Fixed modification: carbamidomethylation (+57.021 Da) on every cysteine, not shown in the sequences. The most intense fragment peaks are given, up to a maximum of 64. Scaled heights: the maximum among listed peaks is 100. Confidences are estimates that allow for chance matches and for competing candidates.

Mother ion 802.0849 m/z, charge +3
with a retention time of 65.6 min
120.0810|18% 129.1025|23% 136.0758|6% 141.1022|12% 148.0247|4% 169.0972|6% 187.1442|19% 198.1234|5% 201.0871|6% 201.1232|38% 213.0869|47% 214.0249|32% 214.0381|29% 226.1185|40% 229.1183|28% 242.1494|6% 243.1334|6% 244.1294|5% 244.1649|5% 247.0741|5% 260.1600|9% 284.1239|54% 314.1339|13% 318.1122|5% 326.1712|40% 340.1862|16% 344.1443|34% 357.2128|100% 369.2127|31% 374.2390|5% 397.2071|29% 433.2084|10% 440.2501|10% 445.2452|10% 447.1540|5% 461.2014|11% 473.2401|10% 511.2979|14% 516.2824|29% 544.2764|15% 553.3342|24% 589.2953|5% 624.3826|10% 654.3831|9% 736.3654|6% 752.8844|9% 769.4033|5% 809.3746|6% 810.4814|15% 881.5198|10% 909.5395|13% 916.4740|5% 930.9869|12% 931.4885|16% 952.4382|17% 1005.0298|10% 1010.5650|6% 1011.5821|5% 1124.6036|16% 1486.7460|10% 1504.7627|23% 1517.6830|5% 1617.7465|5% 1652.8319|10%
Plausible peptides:
1. APDLFPTDFKFDTPVDKLPQL: 90%
PTMs: none
Elemental formula: C114H170N24O33
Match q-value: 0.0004
From protein: Transcription initiation factor IIB (GTF2B, Q00403)
Position in protein: 296-316
Neutral mass: 2403.233 Da
Ion assignments:
y2 260.1600
y3 357.2128
y8 909.5395
y16^2+ 930.9869
b2 169.0972
b3 284.1239
b4 397.2071
b5 544.2764
y2-18 242.1494
y2-17 243.1334
y3-17 340.1862
a2 141.1022
a4 369.2127
a5 516.2824
int. PTD 314.1339
int. PDL 326.1712
int. PVDK 440.2501
int. FPTD 461.2014
int. PDLF 473.2401
int. PVDKL 553.3342
int. PTDFK 589.2953
int. PTDFKF 736.3654
imm F 120.0810
y16^2+ isotope 931.4885

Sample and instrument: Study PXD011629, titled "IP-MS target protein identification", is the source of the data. Antibody cross-linked to CNBr-activated Sepharose 4B, pull-down from membrane or nuclear extracts; target band excised from Coomassie-stained SDS-PAGE, in-gel digested; LC-MS/MS on Q Exactive or LTQ Orbitrap Velos. Conditions of this sample: material: SDS-PAGE gel band of immunoprecipitate; treatment: immunoprecipitation with monoclonal antibody; extract: antibody pull-down, in-gel digest. The proteins underwent trypsin digestion. Fragmentation technique: HCD.